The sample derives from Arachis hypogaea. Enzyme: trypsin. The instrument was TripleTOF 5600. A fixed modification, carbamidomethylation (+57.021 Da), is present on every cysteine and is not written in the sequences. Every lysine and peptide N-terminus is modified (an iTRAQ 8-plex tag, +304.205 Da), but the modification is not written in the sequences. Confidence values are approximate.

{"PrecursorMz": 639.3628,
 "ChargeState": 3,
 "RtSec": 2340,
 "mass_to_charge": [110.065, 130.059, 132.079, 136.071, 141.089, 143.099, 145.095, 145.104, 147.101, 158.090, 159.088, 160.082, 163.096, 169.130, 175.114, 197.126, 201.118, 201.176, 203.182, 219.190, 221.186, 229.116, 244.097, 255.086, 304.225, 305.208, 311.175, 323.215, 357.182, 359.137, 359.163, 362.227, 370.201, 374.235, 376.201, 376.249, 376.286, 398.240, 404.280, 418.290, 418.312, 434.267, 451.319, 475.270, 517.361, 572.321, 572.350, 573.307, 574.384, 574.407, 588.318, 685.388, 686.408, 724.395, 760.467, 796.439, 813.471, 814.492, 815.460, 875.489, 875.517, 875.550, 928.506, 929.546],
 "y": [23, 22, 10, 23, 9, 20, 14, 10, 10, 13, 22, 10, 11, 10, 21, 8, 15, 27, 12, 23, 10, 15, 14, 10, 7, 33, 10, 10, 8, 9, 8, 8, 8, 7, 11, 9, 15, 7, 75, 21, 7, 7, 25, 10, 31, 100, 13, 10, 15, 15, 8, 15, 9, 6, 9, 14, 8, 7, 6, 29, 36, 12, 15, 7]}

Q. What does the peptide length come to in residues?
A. Its length is 14 residues.

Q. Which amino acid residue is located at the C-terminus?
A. It is arginine (R).

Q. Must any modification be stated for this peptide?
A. No, nothing to report.

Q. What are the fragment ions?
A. y5 = 572.321, b1 = 404.280, b2 = 517.361, b5 = 875.489, b3 = 574.384, y6 = 685.388, a1 = 376.286, y7-17 = 796.439, y1-17 = 158.090, y3 = 376.201, y4 = 475.270, internal GWD = 359.137, b4 = 760.467, y7 = 813.471, y3-17 = 359.163

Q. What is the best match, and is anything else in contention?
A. VIGWDIDQLPVNSR 99%